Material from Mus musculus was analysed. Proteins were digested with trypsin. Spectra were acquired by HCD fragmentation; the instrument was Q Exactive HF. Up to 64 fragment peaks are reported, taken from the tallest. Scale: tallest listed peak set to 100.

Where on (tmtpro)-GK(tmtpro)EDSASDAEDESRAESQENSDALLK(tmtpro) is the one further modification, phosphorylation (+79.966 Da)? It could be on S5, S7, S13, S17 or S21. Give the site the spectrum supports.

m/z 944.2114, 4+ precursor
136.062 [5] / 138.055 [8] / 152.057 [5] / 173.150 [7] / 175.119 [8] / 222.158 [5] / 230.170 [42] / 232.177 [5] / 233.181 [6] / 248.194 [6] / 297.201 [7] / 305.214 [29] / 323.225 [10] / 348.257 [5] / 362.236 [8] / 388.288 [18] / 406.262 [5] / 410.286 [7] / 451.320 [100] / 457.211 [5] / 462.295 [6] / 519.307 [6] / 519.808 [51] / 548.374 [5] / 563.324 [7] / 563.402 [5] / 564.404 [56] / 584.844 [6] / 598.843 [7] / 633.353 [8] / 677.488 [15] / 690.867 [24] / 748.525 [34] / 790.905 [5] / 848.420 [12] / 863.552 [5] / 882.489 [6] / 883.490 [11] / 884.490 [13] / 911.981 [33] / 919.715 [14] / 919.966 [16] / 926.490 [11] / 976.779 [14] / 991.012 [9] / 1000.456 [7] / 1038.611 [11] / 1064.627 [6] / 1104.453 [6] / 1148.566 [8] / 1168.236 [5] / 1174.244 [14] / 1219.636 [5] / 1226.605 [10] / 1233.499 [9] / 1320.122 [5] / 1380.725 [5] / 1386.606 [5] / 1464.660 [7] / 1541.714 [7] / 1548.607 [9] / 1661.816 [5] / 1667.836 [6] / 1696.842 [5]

With the modification on S7 there is a fit to b5++ at 563.324 and b6++ at 598.843; with it on S5 there is not. When tested against y14++ at 926.490, y15++ at 991.012 and y18++ at 1148.566, the placement at S7 holds and the placement at S13 does not. What is seen for y14++ at 926.490, y15++ at 991.012 and y18++ at 1148.566 fits S7 and does not fit S17. Result: site S7, (tmtpro)-GK(tmtpro)EDSAS(ph)DAEDESRAESQENSDALLK(tmtpro).

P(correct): 95%
Peak identities:
451.32 y1
564.40 y2
677.49 y3
748.53 y4
863.55 y5
1064.63 y7
926.49 y14++
991.01 y15++
1148.57 y18++
362.24 b1
462.30 b3++
1038.61 b4
519.81 b4++
563.32 b5++
598.84 b6++
633.35 b7-H3PO4++
1380.73 b8-H3PO4
690.87 b8-H3PO4++
790.91 b10-H3PO4++
848.42 b11-H3PO4++
1464.66 b22-H3PO4++
919.72 parent-H3PO4++++
305.21 whole tag
919.97 parent-H3PO4++++ M+1